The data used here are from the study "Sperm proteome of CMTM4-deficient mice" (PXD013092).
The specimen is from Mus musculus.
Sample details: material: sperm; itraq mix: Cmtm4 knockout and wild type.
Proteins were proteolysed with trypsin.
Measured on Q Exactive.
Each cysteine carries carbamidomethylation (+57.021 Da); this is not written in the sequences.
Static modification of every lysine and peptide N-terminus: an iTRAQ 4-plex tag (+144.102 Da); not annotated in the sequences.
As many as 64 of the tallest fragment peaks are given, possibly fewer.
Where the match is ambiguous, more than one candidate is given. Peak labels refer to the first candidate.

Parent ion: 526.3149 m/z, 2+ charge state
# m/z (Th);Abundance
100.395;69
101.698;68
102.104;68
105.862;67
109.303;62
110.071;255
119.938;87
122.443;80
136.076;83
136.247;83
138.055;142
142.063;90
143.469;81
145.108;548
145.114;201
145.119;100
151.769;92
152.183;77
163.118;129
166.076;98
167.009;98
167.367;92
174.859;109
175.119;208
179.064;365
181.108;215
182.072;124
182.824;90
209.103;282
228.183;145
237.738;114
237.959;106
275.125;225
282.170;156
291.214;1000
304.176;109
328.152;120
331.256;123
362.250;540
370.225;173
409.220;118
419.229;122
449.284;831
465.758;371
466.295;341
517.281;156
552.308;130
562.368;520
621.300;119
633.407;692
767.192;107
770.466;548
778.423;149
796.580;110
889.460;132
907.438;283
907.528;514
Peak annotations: 110.07 immonium H, 145.11 tag ion, 282.17 b1, 291.21 y1, 362.25 y2, 409.22 internal-HAIS, 419.23 b2, 449.28 y3, 562.37 y4, 633.41 y5, 770.47 y6
Match: HHAISAK (99%)
Modified residues: only the fixed ones
Formula: C41[13C]6H78N14[15N]2O11
Theoretical neutral mass: 1050.6178 Da
Matched intensity: 44%
Cleavages seen: 6 of 6
Organism: Mus musculus
Precursor neutral mass: 1050.615 Da